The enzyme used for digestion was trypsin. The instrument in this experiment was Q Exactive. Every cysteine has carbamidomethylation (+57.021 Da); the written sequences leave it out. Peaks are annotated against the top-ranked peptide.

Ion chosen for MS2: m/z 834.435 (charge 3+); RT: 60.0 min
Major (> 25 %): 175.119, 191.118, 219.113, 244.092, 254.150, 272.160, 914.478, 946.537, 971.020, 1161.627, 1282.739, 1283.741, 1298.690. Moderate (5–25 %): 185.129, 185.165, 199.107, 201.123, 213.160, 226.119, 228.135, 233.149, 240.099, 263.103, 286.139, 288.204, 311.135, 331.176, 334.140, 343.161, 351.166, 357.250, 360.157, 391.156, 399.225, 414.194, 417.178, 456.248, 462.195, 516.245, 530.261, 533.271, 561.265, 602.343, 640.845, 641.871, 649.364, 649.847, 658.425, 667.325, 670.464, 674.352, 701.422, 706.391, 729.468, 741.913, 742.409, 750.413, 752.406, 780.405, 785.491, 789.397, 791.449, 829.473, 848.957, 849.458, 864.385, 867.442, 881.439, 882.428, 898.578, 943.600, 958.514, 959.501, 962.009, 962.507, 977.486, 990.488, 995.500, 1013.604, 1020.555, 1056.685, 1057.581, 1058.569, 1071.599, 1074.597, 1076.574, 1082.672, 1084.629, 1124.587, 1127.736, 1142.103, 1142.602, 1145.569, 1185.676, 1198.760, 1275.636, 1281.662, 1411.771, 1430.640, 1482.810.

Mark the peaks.
946.537 (y8), 1161.627 (y10), 191.118 (a2), 971.020 (y17++), 1298.690 (y11), 175.119 (y1), 219.113 (b2), 914.478 (y16++), 334.140 (b3), 649.847 (y11++), 849.458 (y15++ isotope), 343.161 (int(DQV)), 1074.597 (y9), 462.195 (b4), 1142.602 (y20++ isotope), 750.413 (y6), 1411.771 (y12), 561.265 (b5), 1020.555 (y18++), 848.957 (y15++), 1482.810 (y13), 791.449 (y14++), 742.409 (y13++ isotope), 962.507 (y17-NH3++), 533.271 (a5), 286.139 (int(DVA)), 360.157 (int(LMD)), 417.178 (int(MDVA)), 640.845 (y11-H2O++), 741.913 (y13++), 399.225 (int(DVAL)), 649.364 (y5), 1142.103 (y20++), 456.248 (int(DQVL)), 706.391 (y12++), 867.442 (b16-H2O++), 1281.662 (y11-NH3), 962.009 (y17-H2O++), 674.352 (b6)

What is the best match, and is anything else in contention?
AFDQVLMDVALHSQPVTFVLDR [confident, 99%]

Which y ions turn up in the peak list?
y1, y5, y6, y8, y9, y10, y11, y12, y13, y14, y15, y16, y17, y18 and y20.